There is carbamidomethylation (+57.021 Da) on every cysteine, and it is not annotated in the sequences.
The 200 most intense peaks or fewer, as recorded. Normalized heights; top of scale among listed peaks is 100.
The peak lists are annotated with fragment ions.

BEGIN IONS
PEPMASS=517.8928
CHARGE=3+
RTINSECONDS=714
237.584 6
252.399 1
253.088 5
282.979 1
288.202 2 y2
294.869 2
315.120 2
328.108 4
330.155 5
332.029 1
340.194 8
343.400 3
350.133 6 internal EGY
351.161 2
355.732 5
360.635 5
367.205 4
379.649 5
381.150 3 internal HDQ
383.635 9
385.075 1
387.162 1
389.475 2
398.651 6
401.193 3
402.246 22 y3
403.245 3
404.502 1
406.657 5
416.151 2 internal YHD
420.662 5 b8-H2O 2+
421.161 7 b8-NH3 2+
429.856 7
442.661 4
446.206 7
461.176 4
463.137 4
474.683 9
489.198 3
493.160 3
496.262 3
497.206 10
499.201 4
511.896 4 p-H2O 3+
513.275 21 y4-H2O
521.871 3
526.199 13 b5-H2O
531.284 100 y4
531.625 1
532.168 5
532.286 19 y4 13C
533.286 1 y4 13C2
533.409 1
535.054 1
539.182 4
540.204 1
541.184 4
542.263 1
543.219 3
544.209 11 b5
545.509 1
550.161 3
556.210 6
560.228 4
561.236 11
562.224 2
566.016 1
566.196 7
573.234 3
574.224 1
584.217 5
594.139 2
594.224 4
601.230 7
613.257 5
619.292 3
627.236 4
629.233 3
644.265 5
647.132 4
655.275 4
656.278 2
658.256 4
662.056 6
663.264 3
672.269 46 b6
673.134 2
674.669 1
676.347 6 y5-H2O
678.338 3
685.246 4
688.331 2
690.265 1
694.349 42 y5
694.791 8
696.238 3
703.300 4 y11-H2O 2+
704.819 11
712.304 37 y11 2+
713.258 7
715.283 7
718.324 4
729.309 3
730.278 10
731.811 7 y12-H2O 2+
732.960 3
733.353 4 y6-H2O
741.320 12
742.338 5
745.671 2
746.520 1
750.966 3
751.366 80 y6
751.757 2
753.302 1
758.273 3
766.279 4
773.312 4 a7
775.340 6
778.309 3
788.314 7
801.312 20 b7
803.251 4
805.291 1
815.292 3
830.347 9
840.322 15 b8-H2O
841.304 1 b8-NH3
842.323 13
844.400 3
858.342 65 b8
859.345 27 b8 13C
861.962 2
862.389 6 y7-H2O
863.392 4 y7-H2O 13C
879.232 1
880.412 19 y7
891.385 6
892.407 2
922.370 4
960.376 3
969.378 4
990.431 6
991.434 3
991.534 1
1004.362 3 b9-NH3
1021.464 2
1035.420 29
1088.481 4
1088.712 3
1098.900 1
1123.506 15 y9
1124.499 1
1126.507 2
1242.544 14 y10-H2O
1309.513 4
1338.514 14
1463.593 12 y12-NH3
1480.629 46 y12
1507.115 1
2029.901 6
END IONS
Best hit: AGYHDQEGYENLR
Reliability: confident
PTMs: none; Theoretical neutral mass: 1550.6750 Da; Precursor error: -11.9 ppm; Matched intensity: 58%; Protein match: Protein transport protein SEC23 (PDIGIT_LOCUS11774, A0A9W4XP61); Position in protein: 678-690; Protein's organism: Periconia digitata; Neutral mass: 1550.657 Da; Order not shown by the fragments: Y3-H4, L12-R13

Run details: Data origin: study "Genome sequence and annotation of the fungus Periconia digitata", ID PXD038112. The material is from Periconia digitata. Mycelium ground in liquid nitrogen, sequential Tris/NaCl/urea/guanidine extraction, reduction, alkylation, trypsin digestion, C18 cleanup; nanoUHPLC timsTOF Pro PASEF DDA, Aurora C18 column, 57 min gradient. Sample details: strain: Y3 (CNCM I-4278); material: mycelium. Protease: trypsin. For these measurements the instrument was timsTOF Pro.